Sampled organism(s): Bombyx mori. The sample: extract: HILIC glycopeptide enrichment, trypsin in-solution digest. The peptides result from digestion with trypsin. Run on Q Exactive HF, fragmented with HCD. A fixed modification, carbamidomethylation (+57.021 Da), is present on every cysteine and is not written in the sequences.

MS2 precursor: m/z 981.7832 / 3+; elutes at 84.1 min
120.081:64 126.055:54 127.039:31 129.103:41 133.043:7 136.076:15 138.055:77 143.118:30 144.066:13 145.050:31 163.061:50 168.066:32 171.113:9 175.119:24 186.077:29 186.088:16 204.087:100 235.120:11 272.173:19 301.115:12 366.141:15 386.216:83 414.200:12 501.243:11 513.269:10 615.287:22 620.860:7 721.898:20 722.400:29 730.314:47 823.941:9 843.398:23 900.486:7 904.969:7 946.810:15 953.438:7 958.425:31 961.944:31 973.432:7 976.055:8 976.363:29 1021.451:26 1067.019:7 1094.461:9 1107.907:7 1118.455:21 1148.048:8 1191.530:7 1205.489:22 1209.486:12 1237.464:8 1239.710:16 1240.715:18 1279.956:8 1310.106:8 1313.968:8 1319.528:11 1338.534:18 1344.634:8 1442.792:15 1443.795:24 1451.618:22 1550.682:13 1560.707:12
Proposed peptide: KTDAFVEDDPHQSEAEEDLKEEEPR (probable)
Theoretical neutral mass: 2942.3054 Da | Bonds covered: 6 of 24 | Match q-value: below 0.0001 | Source protein: Calnexin (A0A8R1WHT7) | Location: 505-529 | Taxon: Bombyx mori | Neutral mass: 2942.328 Da | Stretches of unproven order: K1-D9, P10-Q12, S13-E14, A15-D18, L19-E23
What each peak is: 120.081 imm(F); 175.119 y1; 272.173 y2; 900.486 y7; 953.438 y16-17(2+); 961.944 y16(2+); 1021.451 b9; 1344.634 y11; 1560.707 y13
Looks chimeric with: NADIVIEDGDTTEDTEAR, 2+, precursor 982.44. Ions: 186.088 b2; 301.115 b3; 414.200 b4; 513.269 b5; 1094.461 y10; 1209.486 y11; 1338.534 y12; 1451.618 y13; 1550.682 y14